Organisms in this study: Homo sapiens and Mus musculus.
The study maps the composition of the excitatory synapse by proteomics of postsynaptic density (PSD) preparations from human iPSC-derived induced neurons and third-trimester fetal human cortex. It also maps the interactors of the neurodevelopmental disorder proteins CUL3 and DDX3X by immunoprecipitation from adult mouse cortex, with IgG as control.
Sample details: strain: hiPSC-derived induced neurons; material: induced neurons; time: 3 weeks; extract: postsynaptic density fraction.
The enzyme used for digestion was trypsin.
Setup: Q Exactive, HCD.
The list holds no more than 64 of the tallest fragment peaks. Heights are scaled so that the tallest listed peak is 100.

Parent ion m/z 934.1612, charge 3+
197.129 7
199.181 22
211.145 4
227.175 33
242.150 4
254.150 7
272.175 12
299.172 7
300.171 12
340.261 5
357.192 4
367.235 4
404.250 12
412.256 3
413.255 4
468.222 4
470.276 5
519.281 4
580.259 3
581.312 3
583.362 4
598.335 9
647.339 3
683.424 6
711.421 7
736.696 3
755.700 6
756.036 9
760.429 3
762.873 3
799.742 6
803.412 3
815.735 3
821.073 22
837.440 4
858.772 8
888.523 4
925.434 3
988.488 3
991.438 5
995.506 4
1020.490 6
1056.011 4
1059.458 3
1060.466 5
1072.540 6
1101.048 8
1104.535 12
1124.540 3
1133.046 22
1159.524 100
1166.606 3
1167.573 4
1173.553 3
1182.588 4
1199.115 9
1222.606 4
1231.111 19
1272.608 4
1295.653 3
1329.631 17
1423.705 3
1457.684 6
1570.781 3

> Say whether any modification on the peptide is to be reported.
Yes, the peptide carries oxidation on M13.

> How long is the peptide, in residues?
26 amino acid residues.

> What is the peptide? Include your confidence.
1. LILPVGPAGGNQM[Oxidation]LEQYDKLQDGSIK (confident, 99%)

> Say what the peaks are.
227.175  b_2
199.181  a_2
1133.046  y_21^2
821.073  y_23^3
1231.111  y_23^2
404.250  y_4
1104.535  y_20^2
1199.115  b_22^2
1101.048  y_21-CH4SO^2
858.772  y_24^3
254.150  PVG internal
1072.540  y_20-CH4SO^2
1020.490  y_18^2
340.261  b_3
1182.588  y_22^2
888.523  y_8
1222.606  y_23-NH3^2
367.235  LPVG internal
519.281  y_5
1056.011  y_19^2
647.339  y_6
1166.606  y_10
1124.540  y_21-NH3^2
760.429  y_7
1423.705  y_12
988.488  y_18-CH4SO^2